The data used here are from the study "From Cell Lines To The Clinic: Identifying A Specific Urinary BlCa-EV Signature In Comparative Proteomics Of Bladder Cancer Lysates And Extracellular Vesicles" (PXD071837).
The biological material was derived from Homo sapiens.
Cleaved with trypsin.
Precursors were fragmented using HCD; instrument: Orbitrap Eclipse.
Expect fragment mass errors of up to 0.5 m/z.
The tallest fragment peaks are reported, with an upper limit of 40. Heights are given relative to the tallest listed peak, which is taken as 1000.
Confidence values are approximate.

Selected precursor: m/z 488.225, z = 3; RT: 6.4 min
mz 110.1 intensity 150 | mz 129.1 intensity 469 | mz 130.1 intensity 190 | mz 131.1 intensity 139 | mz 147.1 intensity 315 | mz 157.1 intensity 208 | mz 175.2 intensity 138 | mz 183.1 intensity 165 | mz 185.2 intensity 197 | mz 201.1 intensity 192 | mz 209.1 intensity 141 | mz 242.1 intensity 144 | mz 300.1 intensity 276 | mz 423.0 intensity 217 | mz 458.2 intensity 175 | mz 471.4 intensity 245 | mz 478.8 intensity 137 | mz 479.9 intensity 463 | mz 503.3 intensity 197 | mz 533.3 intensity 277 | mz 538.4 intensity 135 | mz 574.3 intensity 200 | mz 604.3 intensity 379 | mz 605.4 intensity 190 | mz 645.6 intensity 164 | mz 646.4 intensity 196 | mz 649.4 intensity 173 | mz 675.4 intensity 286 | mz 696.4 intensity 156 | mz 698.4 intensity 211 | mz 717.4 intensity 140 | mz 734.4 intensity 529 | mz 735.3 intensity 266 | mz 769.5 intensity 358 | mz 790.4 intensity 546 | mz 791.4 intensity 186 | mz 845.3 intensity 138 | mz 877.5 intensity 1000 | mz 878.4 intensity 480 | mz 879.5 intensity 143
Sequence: ATSQHEC[Carbamidomethyl]SSSQLK
Confidence in the match: 0.90
Lower-ranked matches: none close
PTMs: carbamidomethylation on C7 | Calculated monoisotopic mass: 1461.6518 Da | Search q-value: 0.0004 | Source protein: Serine/threonine-protein kinase ATR (ATR, Q13535) | Organism: Homo sapiens | Measured neutral mass: 1461.653 Da | Residues the ladder does not order: T2-C7, S8-L12
Peak assignments: 110.1 [immonium H] | 129.1 [y1-H2O] | 147.1 [y1] | 242.1 [b3-H2O or y2-H2O] | 458.2 [y4-NH3] | 538.4 [b10^2 or y9^2] | 649.4 [y6] | 696.4 [y12^2]